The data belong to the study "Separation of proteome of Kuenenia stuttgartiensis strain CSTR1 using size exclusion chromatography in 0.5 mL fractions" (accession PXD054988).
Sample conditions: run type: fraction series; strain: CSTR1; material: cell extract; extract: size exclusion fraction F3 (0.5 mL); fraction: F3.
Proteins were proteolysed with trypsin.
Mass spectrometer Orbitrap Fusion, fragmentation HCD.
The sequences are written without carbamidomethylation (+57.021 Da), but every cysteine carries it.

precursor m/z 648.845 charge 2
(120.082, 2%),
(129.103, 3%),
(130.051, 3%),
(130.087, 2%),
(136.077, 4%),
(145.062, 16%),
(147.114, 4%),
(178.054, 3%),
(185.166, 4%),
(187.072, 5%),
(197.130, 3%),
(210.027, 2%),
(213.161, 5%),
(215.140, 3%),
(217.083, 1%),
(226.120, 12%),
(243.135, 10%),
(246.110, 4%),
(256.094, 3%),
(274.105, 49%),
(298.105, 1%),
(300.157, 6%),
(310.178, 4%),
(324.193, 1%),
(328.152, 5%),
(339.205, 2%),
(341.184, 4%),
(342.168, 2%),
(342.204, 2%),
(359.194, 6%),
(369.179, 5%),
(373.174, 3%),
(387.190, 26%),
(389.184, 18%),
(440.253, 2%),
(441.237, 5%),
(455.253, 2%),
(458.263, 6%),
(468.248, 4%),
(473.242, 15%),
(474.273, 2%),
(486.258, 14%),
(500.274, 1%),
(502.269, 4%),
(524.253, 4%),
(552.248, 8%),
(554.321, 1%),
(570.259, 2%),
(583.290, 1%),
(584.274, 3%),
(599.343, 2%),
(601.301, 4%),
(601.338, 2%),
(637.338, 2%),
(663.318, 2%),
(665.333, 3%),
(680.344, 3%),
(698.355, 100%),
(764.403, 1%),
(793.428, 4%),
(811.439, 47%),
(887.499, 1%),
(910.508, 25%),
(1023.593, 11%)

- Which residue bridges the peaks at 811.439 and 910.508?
  Delta = 99.069; match: valine (V) (residue mass 99.068).

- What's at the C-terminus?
  The residue is lysine (K).

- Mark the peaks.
  - 698.355: y(5)
- 274.105: b(3)
- 811.439: y(6)
- 387.190: b(4)
- 910.508: y(7)
- 389.184: internal PQY
- 145.062: b(2)
- 473.242: y(3)
- 486.258: b(5)
- 226.120: internal PQ
- 1023.593: y(8)
- 243.135: internal EL
- 552.248: internal PQYY
- 458.263: a(5)
- 359.194: a(4)
- 300.157: internal GEL
- 369.179: b(4)-18
- 213.161: internal LV
- 187.072: internal GE
- 310.178: y(2)
- 185.166: internal LV-28
- 147.114: y(1)
- 468.248: b(5)-18
- 136.077: immonium Y
- 601.301: y(4)
- 246.110: a(3)
- 502.269: internal IPQY
- 215.140: internal EL-28
- 129.103: y(1)-18
- 584.274: y(4)-17
- 256.094: b(3)-18
- 339.205: internal IPQ
- 599.343: b(6)
- 130.087: y(1)-17
- 342.204: internal ELV
- 324.193: internal ELV-18
- 583.290: y(4)-18

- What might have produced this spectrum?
  SGELVIPQYYK (firm)

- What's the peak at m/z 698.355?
  m/z 698.355, ion y(5), the last 5 residues (PQYYK), charge 1+.

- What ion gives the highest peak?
  Ion: y(5). m/z: 698.355. Corresponds to the last 5 residues (PQYYK), charge 1+.

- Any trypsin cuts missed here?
  No missed sites.

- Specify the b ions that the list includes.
  b2, b3, b4, b5 and b6.